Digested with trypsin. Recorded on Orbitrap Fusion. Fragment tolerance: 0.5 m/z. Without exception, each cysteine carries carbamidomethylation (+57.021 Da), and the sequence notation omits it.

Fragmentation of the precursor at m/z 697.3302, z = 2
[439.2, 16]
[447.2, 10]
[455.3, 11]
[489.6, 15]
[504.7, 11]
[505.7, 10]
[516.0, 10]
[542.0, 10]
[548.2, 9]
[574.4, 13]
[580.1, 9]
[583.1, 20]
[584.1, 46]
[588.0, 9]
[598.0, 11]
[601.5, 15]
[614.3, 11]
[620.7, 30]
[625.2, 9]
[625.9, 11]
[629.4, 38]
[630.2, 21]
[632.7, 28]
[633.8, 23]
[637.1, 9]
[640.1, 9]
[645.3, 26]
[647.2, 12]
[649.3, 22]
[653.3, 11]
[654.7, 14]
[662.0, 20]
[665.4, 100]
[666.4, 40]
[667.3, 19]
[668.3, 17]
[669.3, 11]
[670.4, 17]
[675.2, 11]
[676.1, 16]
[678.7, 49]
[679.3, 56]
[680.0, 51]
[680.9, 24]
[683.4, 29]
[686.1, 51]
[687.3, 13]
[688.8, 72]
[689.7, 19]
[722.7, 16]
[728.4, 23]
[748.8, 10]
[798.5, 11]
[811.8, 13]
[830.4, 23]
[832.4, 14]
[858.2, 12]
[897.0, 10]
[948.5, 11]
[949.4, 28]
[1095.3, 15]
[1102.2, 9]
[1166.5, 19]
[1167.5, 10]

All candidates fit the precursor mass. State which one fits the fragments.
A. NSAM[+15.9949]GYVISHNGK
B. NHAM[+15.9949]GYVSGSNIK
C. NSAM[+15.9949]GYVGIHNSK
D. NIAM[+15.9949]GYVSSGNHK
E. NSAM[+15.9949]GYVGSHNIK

NIAM[+15.9949]GYVSSGNHK, choice D. Matched b and y ions per candidate: 3 for A, 1 for B, 2 for C, 11 for D and 2 for E.

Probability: 0.99
Labelled peaks: 455.3 is y4+, 629.4 is y6+, 728.4 is y7+, 948.5 is y9+, 1166.5 is y11+, 584.1 is y11++, 649.3 is b6-NH3+, 630.2 is y6+ isotope, 1167.5 is y11+ isotope